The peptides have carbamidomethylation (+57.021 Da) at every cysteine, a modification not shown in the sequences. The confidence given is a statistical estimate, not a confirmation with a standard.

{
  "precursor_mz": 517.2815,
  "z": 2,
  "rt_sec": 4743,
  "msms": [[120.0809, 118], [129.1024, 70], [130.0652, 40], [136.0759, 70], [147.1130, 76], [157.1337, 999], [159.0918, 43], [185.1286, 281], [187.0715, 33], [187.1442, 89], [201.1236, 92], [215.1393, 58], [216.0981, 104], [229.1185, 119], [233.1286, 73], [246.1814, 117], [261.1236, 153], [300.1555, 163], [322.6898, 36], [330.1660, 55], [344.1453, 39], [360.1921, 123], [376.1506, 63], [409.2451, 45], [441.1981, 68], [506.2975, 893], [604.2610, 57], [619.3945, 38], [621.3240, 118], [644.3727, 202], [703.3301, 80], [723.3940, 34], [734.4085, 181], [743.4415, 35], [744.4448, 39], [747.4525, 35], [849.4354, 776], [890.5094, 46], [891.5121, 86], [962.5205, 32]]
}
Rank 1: ALDLDPYVK 0.99
Modified residues: none; Formula: C48H76N10O15; Theoretical neutral mass: 1032.5492 Da; Precursor error: -0.7 ppm; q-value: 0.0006; Protein match: SNARE-associated protein Snapin (Snapin, Q9Z266); Termini: one end was not made by the enzyme; Stretches of unproven order: none
Assigned peaks:
- y1+, 147.1130
- y2+, 246.1814
- y3+, 409.2451
- y4+, 506.2975
- y5+, 621.3240
- y6+, 734.4085
- y7+, 849.4354
- y8+, 962.5205
- b2+, 185.1286
- b3+, 300.1555
- y1-H2O+, 129.1024
- a2+, 157.1337
- internal LD-CO, 201.1236
- internal LD, 229.1185
- internal PY-CO, 233.1286
- internal PY, 261.1236
- internal DLD, 344.1453
- internal PYV, 360.1921
- internal DPY, 376.1506
- internal DLDP, 441.1981
- imm. Y, 136.0759

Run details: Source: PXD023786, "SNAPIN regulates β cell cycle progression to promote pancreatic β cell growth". The sample is from Mus musculus. Recorded for this sample: strain: Min6; material: pancreatic beta cell line cells; treatment: anti-Flag pull-down; extract: Flag immunoprecipitation eluate. Protein cleavage by trypsin. Acquisition details: instrument Orbitrap Fusion Lumos, fragmentation HCD.